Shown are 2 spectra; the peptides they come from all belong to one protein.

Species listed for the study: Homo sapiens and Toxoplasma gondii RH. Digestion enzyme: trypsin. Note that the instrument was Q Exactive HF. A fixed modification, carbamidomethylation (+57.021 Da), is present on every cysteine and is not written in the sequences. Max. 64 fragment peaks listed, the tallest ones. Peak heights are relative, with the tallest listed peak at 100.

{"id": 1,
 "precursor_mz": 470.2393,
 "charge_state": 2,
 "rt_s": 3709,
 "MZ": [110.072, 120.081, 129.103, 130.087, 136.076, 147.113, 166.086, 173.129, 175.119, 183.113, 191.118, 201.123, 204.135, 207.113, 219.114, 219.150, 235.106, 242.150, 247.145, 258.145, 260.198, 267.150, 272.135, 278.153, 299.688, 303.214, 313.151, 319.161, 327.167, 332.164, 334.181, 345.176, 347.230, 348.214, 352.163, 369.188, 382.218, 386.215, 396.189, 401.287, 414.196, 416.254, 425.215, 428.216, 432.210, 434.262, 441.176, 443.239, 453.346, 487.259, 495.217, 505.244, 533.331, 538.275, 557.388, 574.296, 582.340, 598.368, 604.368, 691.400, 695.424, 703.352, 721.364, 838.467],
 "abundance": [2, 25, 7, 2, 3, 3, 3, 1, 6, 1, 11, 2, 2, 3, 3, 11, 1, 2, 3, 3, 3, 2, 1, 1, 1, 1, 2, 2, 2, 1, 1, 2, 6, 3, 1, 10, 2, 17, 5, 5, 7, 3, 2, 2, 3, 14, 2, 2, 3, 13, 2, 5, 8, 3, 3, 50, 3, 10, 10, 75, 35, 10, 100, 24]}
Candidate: AFFSTPNR
Confidence: 0.99
Fragment ions: Imm-F 120.081, y1 175.119, a2 191.118, internal-FS-CO 207.113, b2 219.114, internal-FS 235.106, y2-NH3 272.135, internal-TPN 313.151, y3-NH3 369.188, y3 386.215, y4 487.259, y5 574.296, y6-H2O 703.352, y6 721.364

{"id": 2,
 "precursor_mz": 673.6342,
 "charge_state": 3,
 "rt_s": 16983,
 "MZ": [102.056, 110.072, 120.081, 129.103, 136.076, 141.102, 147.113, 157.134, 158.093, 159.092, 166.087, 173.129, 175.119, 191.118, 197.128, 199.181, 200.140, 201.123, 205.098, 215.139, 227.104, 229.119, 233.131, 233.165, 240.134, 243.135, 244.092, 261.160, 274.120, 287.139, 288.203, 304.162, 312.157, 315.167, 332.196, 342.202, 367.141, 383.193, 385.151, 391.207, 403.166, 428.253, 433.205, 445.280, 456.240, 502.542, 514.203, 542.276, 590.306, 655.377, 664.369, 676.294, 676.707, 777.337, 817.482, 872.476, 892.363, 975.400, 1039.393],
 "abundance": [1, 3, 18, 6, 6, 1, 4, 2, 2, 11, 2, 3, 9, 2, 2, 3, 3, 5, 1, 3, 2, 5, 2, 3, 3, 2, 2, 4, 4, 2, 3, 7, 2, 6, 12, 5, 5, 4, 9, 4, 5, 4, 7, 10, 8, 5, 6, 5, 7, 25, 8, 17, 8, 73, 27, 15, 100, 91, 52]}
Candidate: ESWFLAFVM[+15.9949]DTNEEER
Confidence: 0.99
Fragment ions: a1 102.056, Imm-F 120.081, y1-NH3 158.093, Imm-W 159.092, y1 175.119, internal-FL-CO 233.165, internal-NE 244.092, internal-FL 261.160, internal-SW 274.120, y2-NH3 287.139, y2 304.162, internal-FLA 332.196, b3-H2O 385.151, b3 403.166, y3 433.205, y5 676.294, y6 777.337, y7 892.363, y8-CH4SO 975.400, y8 1039.393

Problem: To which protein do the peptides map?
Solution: G1 to S phase transition protein, putative (BN1205_011620, B9QIG0, Toxoplasma gondii).

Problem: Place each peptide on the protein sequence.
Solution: ESWFLAFVMDTNEEER (194-209), AFFSTPNR (220-227).

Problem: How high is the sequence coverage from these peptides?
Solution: 24 of 586 residues, which is 4%.